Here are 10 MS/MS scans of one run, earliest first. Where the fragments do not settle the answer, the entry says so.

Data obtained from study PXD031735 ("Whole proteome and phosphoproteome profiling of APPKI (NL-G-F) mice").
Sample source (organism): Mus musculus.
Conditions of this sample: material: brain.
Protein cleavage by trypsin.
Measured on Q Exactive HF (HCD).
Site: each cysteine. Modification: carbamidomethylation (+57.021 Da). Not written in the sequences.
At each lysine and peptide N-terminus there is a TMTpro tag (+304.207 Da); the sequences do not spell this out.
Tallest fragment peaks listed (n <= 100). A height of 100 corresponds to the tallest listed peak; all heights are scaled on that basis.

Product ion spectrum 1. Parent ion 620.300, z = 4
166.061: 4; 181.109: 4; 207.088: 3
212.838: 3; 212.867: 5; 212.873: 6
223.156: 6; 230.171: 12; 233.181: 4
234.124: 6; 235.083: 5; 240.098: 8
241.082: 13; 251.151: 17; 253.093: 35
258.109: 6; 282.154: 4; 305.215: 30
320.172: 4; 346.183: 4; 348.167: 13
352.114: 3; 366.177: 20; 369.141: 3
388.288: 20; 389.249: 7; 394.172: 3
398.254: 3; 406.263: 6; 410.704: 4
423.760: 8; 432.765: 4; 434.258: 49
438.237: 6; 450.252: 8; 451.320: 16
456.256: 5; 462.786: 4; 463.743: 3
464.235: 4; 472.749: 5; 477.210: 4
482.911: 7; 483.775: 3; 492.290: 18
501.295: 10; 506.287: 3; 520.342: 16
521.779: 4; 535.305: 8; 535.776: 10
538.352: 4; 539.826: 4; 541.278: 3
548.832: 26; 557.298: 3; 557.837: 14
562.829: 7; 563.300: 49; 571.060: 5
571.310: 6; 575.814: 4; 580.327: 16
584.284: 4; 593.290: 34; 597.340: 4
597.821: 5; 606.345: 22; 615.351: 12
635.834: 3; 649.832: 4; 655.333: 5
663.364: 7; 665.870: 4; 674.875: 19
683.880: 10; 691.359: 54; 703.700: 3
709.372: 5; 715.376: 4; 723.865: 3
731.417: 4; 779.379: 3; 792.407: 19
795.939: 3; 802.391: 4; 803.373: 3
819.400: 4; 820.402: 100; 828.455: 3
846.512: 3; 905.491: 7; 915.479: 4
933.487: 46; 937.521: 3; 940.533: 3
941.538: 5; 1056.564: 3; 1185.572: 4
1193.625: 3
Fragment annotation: 223.156 [internal LH-CO], 240.098 [internal EQ-H2O], 251.151 [internal LH], 253.093 [internal HD], 258.109 [internal EQ], 305.215 [whole tag], 366.177 [internal LHD], 389.249 [y4-H3PO4(2+)], 406.263 [a1], 434.258 [b1], 438.237 [y4(2+)], 451.320 [y1], 472.749 [y5-H3PO4(2+)], 520.342 [y2-H3PO4], 535.305 [a2], 535.776 [b6(2+)], 541.278 [y6-H3PO4(2+)], 563.300 [b2], 584.284 [b7-H2O(2+)], 593.290 [b7(2+)], 597.821 [y7-H3PO4(2+)], 649.832 [b8(2+)], 655.333 [y8-H3PO4(2+)], 663.364 [a3], 691.359 [b3], 723.865 [y9-H3PO4(2+)], 792.407 [a4], 802.391 [b4-H2O], 803.373 [b4-NH3], 820.402 [b4], 905.491 [a5], 915.479 [b5-H2O], 933.487 [b5], 1185.572 [b7]
Call: EEQELHDIHS(ph)TRS(ph)K isolated at M+1 - uncertain, 50%; alternatively EEQELHDIHS(ph)T(ph)RSK isolated at M+1 - uncertain, 45%
The site of the modification is ambiguous.
From protein: Neuronal membrane glycoprotein M6-a (Gpm6a, P35802)
Observed mass: 2477.171 Da (M+1 peak)

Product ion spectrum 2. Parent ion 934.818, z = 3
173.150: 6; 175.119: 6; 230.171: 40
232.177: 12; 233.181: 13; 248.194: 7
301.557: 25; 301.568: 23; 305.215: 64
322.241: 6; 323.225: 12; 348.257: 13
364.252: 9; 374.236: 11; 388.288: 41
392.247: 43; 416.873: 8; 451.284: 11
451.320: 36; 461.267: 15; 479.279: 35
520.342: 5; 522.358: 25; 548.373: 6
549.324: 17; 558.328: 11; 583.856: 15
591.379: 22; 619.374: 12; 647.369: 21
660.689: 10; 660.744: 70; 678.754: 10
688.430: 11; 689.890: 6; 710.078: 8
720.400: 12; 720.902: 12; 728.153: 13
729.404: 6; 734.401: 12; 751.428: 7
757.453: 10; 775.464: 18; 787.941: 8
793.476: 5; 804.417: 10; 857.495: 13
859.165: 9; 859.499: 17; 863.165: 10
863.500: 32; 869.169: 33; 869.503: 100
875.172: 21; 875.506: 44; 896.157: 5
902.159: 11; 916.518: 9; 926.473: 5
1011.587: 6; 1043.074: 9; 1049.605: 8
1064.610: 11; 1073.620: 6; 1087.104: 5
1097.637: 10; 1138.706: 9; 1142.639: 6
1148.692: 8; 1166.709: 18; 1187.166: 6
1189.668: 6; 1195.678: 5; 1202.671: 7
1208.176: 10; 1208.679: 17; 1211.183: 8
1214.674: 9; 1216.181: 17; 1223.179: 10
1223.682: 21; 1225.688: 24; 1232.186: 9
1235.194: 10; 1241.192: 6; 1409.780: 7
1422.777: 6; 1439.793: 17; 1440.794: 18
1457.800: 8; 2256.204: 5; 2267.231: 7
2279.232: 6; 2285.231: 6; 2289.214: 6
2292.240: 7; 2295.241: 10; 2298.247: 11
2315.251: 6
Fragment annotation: 305.215 [whole tag], 364.252 [a1], 392.247 [b1], 451.284 [a2], 451.320 [y1], 461.267 [b2-H2O], 479.279 [b2], 522.358 [y2], 583.856 [b6(2+)], 591.379 [y3-H2O], 619.374 [a4], 647.369 [b4], 688.430 [internal PASK], 734.401 [b5], 775.464 [y5-H2O], 793.476 [y5], 1138.706 [a6], 1148.692 [b6-H2O], 1166.709 [b6]
Call: SSPASKPGST(ph)PS(ph)RPSSAK isolated at M+1 - outside chance, 30%; alternatively SSPASKPGST(ph)PSRPSS(ph)AK isolated at M+1 - outside chance, 25%; alternatively SSPASKPGS(ph)TPS(ph)RPSSAK isolated at M+1 - outside chance, 15%; alternatively SSPASKPGS(ph)TPSRPSS(ph)AK isolated at M+1 - outside chance, 10%; alternatively something unlisted - outside chance, 20%
The site of the modification is ambiguous.
Observed mass: 2801.432 Da (M+1 peak)

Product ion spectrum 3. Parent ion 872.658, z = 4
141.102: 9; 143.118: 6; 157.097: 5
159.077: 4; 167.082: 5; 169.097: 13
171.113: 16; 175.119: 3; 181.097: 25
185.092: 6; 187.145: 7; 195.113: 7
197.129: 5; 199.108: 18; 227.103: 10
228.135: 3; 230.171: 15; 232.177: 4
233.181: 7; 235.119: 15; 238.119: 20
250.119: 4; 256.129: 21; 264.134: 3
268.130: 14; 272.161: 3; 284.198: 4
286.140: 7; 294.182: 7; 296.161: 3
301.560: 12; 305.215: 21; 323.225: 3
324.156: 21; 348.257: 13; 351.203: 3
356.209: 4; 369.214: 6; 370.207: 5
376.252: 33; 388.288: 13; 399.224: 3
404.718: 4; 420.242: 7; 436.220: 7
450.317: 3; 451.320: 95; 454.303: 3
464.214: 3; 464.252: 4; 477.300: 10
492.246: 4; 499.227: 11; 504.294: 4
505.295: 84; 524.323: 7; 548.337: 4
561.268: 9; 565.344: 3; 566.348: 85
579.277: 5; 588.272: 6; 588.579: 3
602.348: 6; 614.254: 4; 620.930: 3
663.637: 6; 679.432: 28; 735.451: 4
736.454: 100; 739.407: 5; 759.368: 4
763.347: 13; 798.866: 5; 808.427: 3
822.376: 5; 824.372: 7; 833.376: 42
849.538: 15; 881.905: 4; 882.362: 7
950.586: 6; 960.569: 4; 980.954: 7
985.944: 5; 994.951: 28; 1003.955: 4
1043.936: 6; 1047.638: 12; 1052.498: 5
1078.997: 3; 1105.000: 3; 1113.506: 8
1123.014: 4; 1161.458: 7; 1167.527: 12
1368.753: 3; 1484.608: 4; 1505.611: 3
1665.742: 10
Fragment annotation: 141.102 [internal PA-CO], 143.118 [internal IG-CO], 157.097 [internal SP-CO], 159.077 [internal AS], 167.082 [internal SP-H2O], 169.097 [internal PA], 171.113 [internal IG], 181.097 [internal PT-H2O], 185.092 [internal SP], 195.113 [internal PP], 199.108 [internal PT], 227.103 [internal EP], 235.119 [internal PH], 238.119 [internal PAS-H2O], 256.129 [internal PAS], 268.130 [internal SPT-H2O], 272.161 [internal TIG], 284.198 [internal IGL], 286.140 [internal SPT], 305.215 [whole tag], 324.156 [internal PPE], 348.257 [a1], 369.214 [internal PTIG], 370.207 [b4(2+)], 376.252 [b1], 399.224 [internal SPTI], 404.718 [b5-H3PO4(2+)], 451.320 [y1], 477.300 [a2], 492.246 [internal PPEPA], 505.295 [b2], 524.323 [y7(2+)], 548.337 [y2-H2O], 566.348 [y2], 579.277 [internal PPEPAS], 602.348 [b3], 679.432 [y3], 736.454 [y4], 739.407 [b4], 763.347 [b11-H3PO4(2+)], 798.866 [b12-H3PO4(2+)], 808.427 [b5-H3PO4], 849.538 [y5], 882.362 [b13-H3PO4(2+)], 950.586 [y6], 1043.936 [b16-H3PO4(2+)], 1047.638 [y7], 1052.498 [b7-H3PO4], 1167.527 [b8-H3PO4]
Call: AEPHS(ph)EDDSRDAS(ph)PPEPASPTIGLDK isolated at M+1 - probable, 95%
Elemental formula: C129[13C]14H228N34[15N]4O58P2
From protein: Sterile alpha motif domain-containing protein 14 (Samd14, Q8K070)
Observed mass: 3486.603 Da (M+1 peak)

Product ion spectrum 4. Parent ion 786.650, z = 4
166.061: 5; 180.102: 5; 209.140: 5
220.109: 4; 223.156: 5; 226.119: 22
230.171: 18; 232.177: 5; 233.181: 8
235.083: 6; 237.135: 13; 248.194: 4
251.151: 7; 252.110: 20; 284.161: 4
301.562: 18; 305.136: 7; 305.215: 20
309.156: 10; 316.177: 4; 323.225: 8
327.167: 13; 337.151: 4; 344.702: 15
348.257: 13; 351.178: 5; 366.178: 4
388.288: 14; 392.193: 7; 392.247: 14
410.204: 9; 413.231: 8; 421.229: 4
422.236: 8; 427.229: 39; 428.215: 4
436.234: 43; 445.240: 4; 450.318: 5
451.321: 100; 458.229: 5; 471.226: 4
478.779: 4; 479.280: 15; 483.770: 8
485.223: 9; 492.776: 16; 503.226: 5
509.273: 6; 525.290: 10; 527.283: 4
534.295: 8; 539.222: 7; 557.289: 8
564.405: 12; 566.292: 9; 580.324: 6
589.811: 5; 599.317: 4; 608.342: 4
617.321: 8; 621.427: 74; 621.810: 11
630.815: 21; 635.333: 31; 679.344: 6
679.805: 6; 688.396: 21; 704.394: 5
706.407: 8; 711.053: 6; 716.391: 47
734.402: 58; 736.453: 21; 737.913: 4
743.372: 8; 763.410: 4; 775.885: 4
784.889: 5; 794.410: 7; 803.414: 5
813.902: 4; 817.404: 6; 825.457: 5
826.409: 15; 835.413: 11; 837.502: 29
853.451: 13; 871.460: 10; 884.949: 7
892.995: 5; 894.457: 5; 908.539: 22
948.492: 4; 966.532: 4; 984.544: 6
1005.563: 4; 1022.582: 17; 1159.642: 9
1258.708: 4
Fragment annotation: 209.140 [internal VH-CO], 223.156 [internal HL-CO], 226.119 [internal PQ], 237.135 [internal VH], 251.151 [internal HL], 252.110 [internal HN], 305.215 [whole tag], 309.156 [internal PQT-H2O], 327.167 [internal PQT], 351.178 [internal VHN], 392.247 [b1], 428.215 [internal PQTT], 436.234 [b6-H3PO4(2+)], 451.321 [y1], 479.280 [b2], 485.223 [b6(2+)], 492.776 [b7-H3PO4(2+)], 527.283 [internal PQTTV], 564.405 [y2], 566.292 [b8-H3PO4(2+)], 580.324 [y8(2+)], 621.427 [y3], 630.815 [b9-H3PO4(2+)], 635.333 [b4-H3PO4], 679.344 [b10-H3PO4(2+)], 679.805 [b9(2+)], 734.402 [b5-H3PO4], 736.453 [y4], 743.372 [b11-H3PO4(2+)], 837.502 [y5], 871.460 [b6-H3PO4], 892.995 [y14(2+)], 908.539 [y6], 984.544 [b7-H3PO4], 1005.563 [y7-NH3], 1022.582 [y7], 1159.642 [y8], 1258.708 [y9]
Call: SSSS(ph)VHLM(ox)EPQTTVVHNATDGIK isolated at M+1 - uncertain, 55%; alternatively SSS(ph)SVHLM(ox)EPQTTVVHNATDGIK isolated at M+1 - uncertain, 40%
The site of the modification is ambiguous.
From protein: Calcium/calmodulin-dependent protein kinase II gamma (Camk2g, A0A286YCB8)
Observed mass: 3142.571 Da (M+1 peak)

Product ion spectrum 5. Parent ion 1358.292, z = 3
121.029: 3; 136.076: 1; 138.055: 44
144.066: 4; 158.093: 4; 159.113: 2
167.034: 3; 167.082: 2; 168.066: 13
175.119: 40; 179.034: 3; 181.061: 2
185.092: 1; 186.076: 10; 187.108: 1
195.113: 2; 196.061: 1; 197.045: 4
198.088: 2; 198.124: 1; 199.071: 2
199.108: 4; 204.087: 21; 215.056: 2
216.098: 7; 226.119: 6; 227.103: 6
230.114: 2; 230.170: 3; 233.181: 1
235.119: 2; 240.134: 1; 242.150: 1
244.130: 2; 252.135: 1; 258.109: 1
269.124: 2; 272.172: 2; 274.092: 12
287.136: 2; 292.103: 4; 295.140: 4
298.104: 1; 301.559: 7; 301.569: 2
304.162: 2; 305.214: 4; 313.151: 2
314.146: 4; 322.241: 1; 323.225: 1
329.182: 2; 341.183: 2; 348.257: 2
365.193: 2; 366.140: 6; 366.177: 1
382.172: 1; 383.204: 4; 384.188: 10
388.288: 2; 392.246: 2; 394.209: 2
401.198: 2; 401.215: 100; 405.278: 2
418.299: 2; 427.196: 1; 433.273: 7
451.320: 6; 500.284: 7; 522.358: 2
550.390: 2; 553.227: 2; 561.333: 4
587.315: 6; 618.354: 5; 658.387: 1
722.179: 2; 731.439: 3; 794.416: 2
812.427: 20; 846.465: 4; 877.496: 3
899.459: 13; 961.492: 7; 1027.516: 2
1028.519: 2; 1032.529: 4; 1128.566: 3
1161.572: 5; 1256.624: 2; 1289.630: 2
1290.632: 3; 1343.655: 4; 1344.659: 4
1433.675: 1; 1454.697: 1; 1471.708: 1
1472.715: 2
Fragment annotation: 158.093 [y1-NH3], 159.113 [internal SV-CO], 167.082 [internal SP-H2O], 175.119 [y1], 185.092 [internal SP], 187.108 [internal SV], 198.088 [internal QS-H2O], 198.124 [internal PQ-CO], 199.108 [internal PE-CO], 216.098 [internal QS], 226.119 [internal PQ], 227.103 [internal PE], 230.114 [internal QT], 242.150 [internal QI], 258.109 [internal EQ], 287.136 [y2-NH3], 295.140 [internal QSP-H2O], 304.162 [y2], 305.214 [whole tag], 313.151 [internal QSP], 329.182 [internal IQS], 383.204 [y3-H2O], 384.188 [y3-NH3], 401.215 [y3], 405.278 [a1], 433.273 [b1], 500.284 [y4], 561.333 [b2], 587.315 [y5], 618.354 [b3], 731.439 [b4], 794.416 [y7-H2O], 812.427 [y7], 846.465 [b5], 899.459 [y8], 961.492 [b6], 1027.516 [y9], 1028.519 [y9 13C], 1032.529 [b7], 1128.566 [y10], 1161.572 [b8], 1256.624 [y11], 1289.630 [b9], 1290.632 [b9 13C], 1343.655 [y12], 1344.659 [y12 13C], 1433.675 [b11], 1454.697 [y13-NH3], 1471.708 [y13], 1472.715 [y13 13C]
Call: QQGLDDAEQGSLSDDAASVS(ph)QIQSQTQSPQSVPER isolated at M+2 - outside chance, 25%; alternatively QQGLDDAEQGSLS(ph)DDAASVSQ(deam)IQSQTQSPQSVPER isolated at M+1 - outside chance, 25%; alternatively QQGLDDAEQGSLSDDAAS(ph)VSQIQSQTQSPQSVPER isolated at M+2 - outside chance, 20%; alternatively QQGLDDAEQGSLS(ph)DDAASVSQIQSQTQSPQSVPER isolated at M+2 - outside chance, 15%; alternatively something unlisted - outside chance, 15%
From protein: Gamma-adducin (Add3, Q9QYB5)
Observed mass: 4071.854 Da (M+2 peak)

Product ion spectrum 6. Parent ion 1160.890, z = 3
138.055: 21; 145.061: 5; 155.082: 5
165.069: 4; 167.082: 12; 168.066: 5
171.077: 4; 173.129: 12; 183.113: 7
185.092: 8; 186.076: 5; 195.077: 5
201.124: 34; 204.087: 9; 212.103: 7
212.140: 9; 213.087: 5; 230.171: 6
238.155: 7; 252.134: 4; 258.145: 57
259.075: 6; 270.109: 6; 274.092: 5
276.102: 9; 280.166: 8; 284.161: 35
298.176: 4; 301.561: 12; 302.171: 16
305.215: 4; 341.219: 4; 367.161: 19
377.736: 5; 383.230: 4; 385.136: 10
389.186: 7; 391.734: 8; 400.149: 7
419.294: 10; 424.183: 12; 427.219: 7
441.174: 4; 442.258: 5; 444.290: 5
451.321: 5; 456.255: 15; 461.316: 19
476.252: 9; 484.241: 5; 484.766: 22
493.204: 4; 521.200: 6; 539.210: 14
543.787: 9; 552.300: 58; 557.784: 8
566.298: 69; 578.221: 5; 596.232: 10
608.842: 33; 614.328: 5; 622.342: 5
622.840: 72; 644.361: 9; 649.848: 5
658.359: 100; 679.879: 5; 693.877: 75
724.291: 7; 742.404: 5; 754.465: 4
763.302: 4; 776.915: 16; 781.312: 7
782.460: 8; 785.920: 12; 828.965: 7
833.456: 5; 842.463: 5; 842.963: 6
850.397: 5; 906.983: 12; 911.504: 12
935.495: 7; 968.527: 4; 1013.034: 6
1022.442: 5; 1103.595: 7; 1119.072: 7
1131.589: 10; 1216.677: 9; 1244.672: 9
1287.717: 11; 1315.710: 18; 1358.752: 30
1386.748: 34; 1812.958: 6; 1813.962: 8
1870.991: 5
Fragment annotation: 155.082 [internal GP], 167.082 [internal PS-H2O], 185.092 [internal PS], 201.124 [y2-H3PO4], 212.103 [internal GPG], 213.087 [internal PD], 252.134 [internal PGP], 270.109 [internal GPD], 276.102 [internal QM(ox)], 280.166 [internal PSL-H2O], 298.176 [internal PSL], 302.171 [y3-H3PO4], 305.215 [whole tag], 341.219 [internal QLV], 367.161 [internal PGPD], 385.136 [internal PDGD], 389.186 [internal M(ox)QL], 391.734 [b4(2+)], 400.149 [y3], 424.183 [internal PGPDG], 427.219 [internal PSLE], 456.255 [b5(2+)], 461.316 [b1], 476.252 [b6-NH3(2+)], 484.241 [internal PSLEG], 484.766 [b6(2+)], 539.210 [internal PGPDGD], 557.784 [b7-NH3(2+)], 566.298 [b7(2+)], 614.328 [b8-NH3(2+)], 622.840 [b8(2+)], 649.848 [b9-NH3(2+)], 658.359 [b9(2+)], 693.877 [b10(2+)], 742.404 [b11(2+)], 754.465 [a4], 776.915 [b12-H2O(2+)], 782.460 [b4], 785.920 [b12(2+)], 833.456 [b13-H2O(2+)], 842.463 [b13(2+)], 842.963 [b13(2+) 13C], 906.983 [b14(2+)], 911.504 [b5], 935.495 [b15(2+)], 968.527 [b6], 1103.595 [a7], 1131.589 [b7], 1216.677 [a8], 1244.672 [b8], 1287.717 [a9], 1315.710 [b9], 1358.752 [a10], 1386.748 [b10], 1812.958 [b14], 1813.962 [b14 13C]
Call: RPSHEGYLAAPSLEGPGPDGDGQM(ox)QLVTS(ph)L isolated at M+1 - probable, 95%
Elemental formula: C140[13C]7H233N38[15N]2O53PS
From protein: Adhesion G protein-coupled receptor L1 (Adgrl1, Q80TR1)
Observed mass: 3479.648 Da (M+1 peak)

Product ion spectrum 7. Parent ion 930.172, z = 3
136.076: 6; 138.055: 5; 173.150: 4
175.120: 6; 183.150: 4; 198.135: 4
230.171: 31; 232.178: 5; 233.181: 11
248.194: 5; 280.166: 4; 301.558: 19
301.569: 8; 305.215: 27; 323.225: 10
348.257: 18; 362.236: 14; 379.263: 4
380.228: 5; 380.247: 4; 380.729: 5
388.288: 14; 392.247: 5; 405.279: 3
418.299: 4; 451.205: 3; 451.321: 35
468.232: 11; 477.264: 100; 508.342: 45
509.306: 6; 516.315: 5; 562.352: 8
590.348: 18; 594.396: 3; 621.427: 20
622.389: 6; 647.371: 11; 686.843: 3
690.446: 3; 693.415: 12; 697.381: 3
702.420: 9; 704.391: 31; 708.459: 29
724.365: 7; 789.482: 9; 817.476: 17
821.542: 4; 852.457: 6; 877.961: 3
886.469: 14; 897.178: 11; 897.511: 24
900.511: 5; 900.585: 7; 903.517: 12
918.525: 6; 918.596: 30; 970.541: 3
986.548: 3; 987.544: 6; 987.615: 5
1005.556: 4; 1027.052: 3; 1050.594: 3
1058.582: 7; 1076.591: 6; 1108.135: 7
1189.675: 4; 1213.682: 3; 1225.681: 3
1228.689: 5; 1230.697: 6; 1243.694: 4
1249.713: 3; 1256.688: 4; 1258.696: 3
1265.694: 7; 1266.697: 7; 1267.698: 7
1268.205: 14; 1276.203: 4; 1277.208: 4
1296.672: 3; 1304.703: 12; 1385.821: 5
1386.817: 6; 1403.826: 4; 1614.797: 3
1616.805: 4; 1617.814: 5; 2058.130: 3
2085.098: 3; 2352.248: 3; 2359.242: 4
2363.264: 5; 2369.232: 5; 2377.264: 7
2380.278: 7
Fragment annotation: 305.215 [whole tag], 362.236 [b1], 451.321 [y1], 477.264 [b2], 508.342 [y2], 562.352 [a3], 590.348 [b3], 621.427 [y3], 647.371 [b4], 690.446 [y4-H2O], 693.415 [y10-H3PO4(2+)], 704.391 [b5], 708.459 [y4], 789.482 [a6], 817.476 [b6], 821.542 [y5], 886.469 [b15-H3PO4(2+)], 897.178 [precursor-H3PO4(3+)], 897.511 [precursor-H3PO4(3+) 13C], 900.511 [b7-H2O], 900.585 [y6-H2O], 918.525 [b7], 918.596 [y6], 987.544 [b8-H2O], 987.615 [y7-H3PO4], 1005.556 [b8], 1050.594 [y18-H3PO4(2+)], 1058.582 [b9-H2O], 1076.591 [b9], 1189.675 [b10], 1304.703 [b11], 1385.821 [y10-H3PO4], 1386.817 [y10-H3PO4 13C]
Call: GDIGGLTSALDNQRS(ph)PLSLGK isolated at M+1 - secure, 99%
Elemental formula: C104[13C]14H202N29[15N]4O41P
From protein: Voltage-dependent R-type calcium channel subunit alpha-1E (Cacna1e, Q61290)
Observed mass: 2787.494 Da (M+1 peak)

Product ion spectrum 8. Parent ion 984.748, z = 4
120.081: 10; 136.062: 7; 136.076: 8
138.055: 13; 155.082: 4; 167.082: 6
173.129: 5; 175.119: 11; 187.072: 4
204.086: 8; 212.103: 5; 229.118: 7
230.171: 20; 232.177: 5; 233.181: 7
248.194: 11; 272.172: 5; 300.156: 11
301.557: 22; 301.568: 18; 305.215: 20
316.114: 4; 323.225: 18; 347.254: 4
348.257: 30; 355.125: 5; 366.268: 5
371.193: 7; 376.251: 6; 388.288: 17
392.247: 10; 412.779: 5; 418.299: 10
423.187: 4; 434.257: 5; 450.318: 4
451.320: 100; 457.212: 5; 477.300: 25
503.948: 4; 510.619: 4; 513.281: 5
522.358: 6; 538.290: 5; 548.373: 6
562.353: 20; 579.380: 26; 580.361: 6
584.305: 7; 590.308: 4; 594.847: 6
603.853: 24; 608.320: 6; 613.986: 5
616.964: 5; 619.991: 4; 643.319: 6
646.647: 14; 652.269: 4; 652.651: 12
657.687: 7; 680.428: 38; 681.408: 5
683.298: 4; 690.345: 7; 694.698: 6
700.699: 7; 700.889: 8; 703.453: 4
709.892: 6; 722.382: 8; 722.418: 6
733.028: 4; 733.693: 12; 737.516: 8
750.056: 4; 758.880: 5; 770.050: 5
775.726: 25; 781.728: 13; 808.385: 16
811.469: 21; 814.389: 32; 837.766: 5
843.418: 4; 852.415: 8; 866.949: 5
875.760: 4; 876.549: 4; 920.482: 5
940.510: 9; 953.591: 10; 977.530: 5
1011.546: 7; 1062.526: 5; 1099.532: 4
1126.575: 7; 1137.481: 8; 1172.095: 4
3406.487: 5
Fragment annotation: 300.156 [internal DLA], 305.215 [whole tag], 316.114 [internal DAE], 371.193 [internal IEQ], 412.779 [b2(2+)], 451.320 [y1], 477.300 [b3(2+)], 562.353 [y2-NH3], 579.380 [y2], 603.853 [b6-H3PO4(2+)], 652.651 [b13(3+)], 680.428 [y3], 690.345 [b14(3+)], 709.892 [b8-H3PO4(2+)], 737.516 [b1], 758.880 [b8(2+)], 811.469 [y4], 814.389 [b17(3+)], 875.760 [b19(3+)], 940.510 [y5], 953.591 [b3], 1011.546 [y6], 1099.532 [b15(2+)], 1126.575 [y7], 1172.095 [b17-H3PO4(2+)]
Call: KSEPSS(ph)PDHGSSAIEQDLAALDAEMTQK isolated at M+1 - favoured, 80%; alternatively KSEPS(ph)SPDHGSSAIEQDLAALDAEMTQK isolated at M+1 - outside chance, 20%
The site of the modification is ambiguous.
Observed mass: 3934.963 Da (M+1 peak)

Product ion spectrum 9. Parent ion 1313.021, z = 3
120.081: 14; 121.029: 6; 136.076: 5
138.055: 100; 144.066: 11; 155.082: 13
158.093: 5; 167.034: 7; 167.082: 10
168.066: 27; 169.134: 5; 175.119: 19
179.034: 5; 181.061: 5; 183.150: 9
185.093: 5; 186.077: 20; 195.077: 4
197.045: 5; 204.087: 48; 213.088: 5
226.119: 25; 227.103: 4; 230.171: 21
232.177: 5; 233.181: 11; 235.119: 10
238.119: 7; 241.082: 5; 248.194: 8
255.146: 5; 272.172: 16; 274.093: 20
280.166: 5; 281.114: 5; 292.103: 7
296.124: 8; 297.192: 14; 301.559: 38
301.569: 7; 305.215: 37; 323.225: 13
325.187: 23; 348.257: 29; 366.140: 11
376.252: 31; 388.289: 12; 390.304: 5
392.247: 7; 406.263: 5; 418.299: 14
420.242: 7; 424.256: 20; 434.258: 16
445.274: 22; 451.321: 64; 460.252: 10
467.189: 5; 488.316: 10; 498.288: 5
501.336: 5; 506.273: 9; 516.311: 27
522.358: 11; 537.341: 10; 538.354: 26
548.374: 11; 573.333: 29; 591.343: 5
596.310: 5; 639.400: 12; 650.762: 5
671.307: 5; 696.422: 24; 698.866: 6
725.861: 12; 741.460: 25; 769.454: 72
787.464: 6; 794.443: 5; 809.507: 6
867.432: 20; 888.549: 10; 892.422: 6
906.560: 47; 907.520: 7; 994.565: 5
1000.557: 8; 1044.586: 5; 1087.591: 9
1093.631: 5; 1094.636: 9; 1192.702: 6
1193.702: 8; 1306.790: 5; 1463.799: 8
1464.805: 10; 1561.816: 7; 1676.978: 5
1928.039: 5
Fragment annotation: 226.119 [internal AGP], 305.215 [whole tag], 325.187 [internal AGPV], 348.257 [a1], 376.252 [b1], 424.256 [internal PGAVV], 445.274 [b2-H3PO4], 451.321 [y1], 516.311 [b3-H3PO4], 537.341 [internal PGAVVI], 538.354 [y2], 573.333 [b4-H3PO4], 639.400 [y3], 671.307 [b4], 696.422 [y4], 769.454 [b6-H3PO4], 809.507 [y5], 867.432 [b6], 888.549 [y6-H2O], 906.560 [y6], 994.565 [b9-H3PO4], 1093.631 [b10-H3PO4], 1094.636 [y8], 1192.702 [b11-H3PO4], 1193.702 [b11-H3PO4 13C], 1463.799 [y12], 1464.805 [y12 13C]
Call: AS(ph)AGPVPGAVVIAEGLHPSLPS(ph)PTGNSTPLGTSK isolated at M+2 - uncertain, 60%; alternatively AS(ph)AGPVPGAVVIAEGLHPS(ph)LPSPTGNSTPLGTSK isolated at M+2 - outside chance, 25%; alternatively something unlisted - outside chance, 15%
The site of the modification is ambiguous.
From protein: TBC1 domain family member 10B (Tbc1d10b, Q8BHL3)
Observed mass: 3936.041 Da (M+2 peak)

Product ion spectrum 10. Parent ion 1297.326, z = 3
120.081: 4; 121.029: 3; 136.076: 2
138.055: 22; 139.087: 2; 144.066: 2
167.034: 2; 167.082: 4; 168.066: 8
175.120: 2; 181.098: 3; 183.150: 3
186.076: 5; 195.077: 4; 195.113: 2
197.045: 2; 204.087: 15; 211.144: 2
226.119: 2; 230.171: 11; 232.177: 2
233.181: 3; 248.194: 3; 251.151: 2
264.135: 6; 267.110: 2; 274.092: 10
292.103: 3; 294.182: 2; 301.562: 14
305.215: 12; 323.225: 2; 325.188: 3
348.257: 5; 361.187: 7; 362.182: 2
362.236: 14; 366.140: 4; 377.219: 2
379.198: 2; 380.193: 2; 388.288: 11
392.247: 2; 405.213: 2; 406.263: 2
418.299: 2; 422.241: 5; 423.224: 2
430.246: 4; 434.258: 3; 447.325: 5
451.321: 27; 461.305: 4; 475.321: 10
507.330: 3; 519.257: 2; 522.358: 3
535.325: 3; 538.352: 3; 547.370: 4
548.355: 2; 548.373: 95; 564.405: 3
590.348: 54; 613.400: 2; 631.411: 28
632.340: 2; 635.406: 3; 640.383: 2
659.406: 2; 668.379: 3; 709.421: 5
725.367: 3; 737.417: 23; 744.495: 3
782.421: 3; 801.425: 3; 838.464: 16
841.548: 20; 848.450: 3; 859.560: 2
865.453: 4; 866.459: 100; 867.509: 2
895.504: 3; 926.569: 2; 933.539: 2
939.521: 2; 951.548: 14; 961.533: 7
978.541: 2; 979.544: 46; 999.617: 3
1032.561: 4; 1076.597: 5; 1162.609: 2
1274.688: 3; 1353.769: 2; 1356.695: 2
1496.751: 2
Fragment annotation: 120.081 [imm F], 183.150 [internal IP-CO], 195.113 [internal PP], 211.144 [internal IP], 226.119 [internal GPA], 251.151 [internal LH], 267.110 [internal HE], 305.215 [whole tag], 325.188 [internal PLN], 362.182 [internal LHE-H2O], 362.236 [b1], 380.193 [internal LHE], 422.241 [internal PPLN], 447.325 [a2], 451.321 [y1], 475.321 [b2], 535.325 [internal PPLNL], 548.373 [y2], 590.348 [b3], 631.411 [y3-H3PO4], 709.421 [a4], 737.417 [b4], 744.495 [y4-H3PO4], 838.464 [a5], 841.548 [y5-H3PO4], 848.450 [b5-H2O], 866.459 [b5], 939.521 [y5], 951.548 [a6], 961.533 [b6-H2O], 979.544 [b6], 999.617 [y7-H3PO4], 1076.597 [b7], 1353.769 [y11-H3PO4]
Call: GLDFEIPPPS(ph)PPLNLHELSGPAEGTPLT(ph)PK isolated at M+1 - uncertain, 60%; alternatively GLDFEIPPPSPPLNLHELS(ph)GPAEGTPLT(ph)PK isolated at M+1 - outside chance, 25%; alternatively something unlisted - outside chance, 15%
The site of the modification is ambiguous.
From protein: SRC kinase signaling inhibitor 1 (Srcin1, Q9QWI6)
Observed mass: 3888.956 Da (M+1 peak)